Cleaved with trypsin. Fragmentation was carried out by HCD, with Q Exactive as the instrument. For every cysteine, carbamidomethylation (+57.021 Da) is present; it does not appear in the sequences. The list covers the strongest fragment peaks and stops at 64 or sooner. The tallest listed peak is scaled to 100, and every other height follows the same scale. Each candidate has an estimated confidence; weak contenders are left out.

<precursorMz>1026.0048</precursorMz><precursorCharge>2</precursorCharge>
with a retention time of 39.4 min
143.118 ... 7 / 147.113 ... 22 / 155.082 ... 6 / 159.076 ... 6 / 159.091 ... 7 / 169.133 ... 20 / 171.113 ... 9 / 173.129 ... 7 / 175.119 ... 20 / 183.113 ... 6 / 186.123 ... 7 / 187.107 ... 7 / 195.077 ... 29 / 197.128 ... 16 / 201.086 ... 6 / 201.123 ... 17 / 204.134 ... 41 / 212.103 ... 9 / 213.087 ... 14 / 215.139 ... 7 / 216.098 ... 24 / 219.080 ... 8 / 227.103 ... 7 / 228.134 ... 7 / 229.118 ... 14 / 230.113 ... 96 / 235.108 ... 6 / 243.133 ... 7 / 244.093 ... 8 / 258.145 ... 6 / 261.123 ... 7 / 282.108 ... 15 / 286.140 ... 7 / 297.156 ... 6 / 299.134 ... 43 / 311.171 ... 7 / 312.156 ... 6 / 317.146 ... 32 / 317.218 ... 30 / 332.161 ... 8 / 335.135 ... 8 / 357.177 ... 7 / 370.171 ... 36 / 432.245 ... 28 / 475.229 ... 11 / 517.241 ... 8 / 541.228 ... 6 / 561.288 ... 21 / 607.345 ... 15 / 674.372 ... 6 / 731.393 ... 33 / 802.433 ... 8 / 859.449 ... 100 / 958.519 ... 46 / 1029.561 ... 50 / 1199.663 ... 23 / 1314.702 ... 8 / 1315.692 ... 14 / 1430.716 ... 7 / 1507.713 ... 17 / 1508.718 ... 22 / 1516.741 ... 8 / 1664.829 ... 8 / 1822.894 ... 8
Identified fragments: 143.12 int(GL-CO), 147.11 y1, 159.08 int(SA), 171.11 int(GL), 186.12 y2-H2O, 187.11 y2-NH3, 201.12 int(DL-CO), 204.13 y2, 212.10 b2-H2O, 213.09 b2-NH3, 215.14 int(LE-CO), 216.10 int(QS), 228.13 int(AVG), 229.12 int(DL), 230.11 b2, 235.11 int(FS), 243.13 int(LE), 286.14 int(DGL), 299.13 b3-H2O, 317.15 b3, 317.22 y3, 357.18 int(DGLA), 370.17 b4-H2O, 432.25 y4, 517.24 b5-H2O, 561.29 y5, 674.37 y6, 731.39 y7, 802.43 y8, 859.45 y9, 958.52 y10, 1029.56 y11, 1199.66 y13, 1516.74 y16
Peptide matches:
- TQSAFSDDGLAVGAGLEDLGK	0.99
Modified residues: none; Calculated mass: 2049.9855 Da; Mass error: +4.7 ppm; Share of listed intensity explained: 71%